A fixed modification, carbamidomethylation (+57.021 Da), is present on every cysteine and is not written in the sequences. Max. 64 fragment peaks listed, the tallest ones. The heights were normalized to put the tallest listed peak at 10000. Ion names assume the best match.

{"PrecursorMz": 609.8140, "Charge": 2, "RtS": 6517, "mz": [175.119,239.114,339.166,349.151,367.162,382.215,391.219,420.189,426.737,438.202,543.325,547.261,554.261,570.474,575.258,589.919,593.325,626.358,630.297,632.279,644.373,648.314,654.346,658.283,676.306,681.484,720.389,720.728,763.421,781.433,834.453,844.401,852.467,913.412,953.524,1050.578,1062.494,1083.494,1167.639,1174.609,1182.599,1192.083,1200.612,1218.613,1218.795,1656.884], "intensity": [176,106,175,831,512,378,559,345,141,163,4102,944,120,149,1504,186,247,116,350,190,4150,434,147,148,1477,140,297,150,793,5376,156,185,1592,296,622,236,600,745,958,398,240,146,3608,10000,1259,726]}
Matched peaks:
175.12 → y_1
543.33 → y_5
644.37 → y_6
781.43 → y_7
391.22 → y_7^2+
852.47 → y_8
426.74 → y_8^2+
953.52 → y_9
1050.58 → y_10
367.16 → b_4
438.20 → b_5
575.26 → b_6
676.31 → b_7
844.40 → b_9
626.36 → y_6-H2O
763.42 → y_7-H2O
382.22 → y_7-H2O^2+
834.45 → y_8-H2O
349.15 → b_4-H2O
420.19 → b_5-H2O
913.41 → b_10-H2O
339.17 → a_4
547.26 → a_6
648.31 → a_7
239.11 → HT internal
Likeliest peptide: [-17.0265]-QGPTAHTPASLR, 0.99
PTMs: cyclisation to pyroglutamate on the N-terminus; Chemical formula: C52H83N17O17; Calculated monoisotopic mass: 1217.6153 Da; Error: -1.5 ppm; Backbone bonds with an ion: 8 of 11; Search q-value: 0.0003; Protein: RING-type domain-containing protein (LOC112276920, A0A2K1IFJ9); Protein positions: 352-363; Taxon: Physcomitrium patens; Precursor neutral mass: 1217.613 Da; Stretches of unproven order: Q1-G2, P8-A9, S10-L11

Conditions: The biological material was derived from Physcomitrium patens. Digestion: trypsin. The measurements were made on LTQ Orbitrap Velos.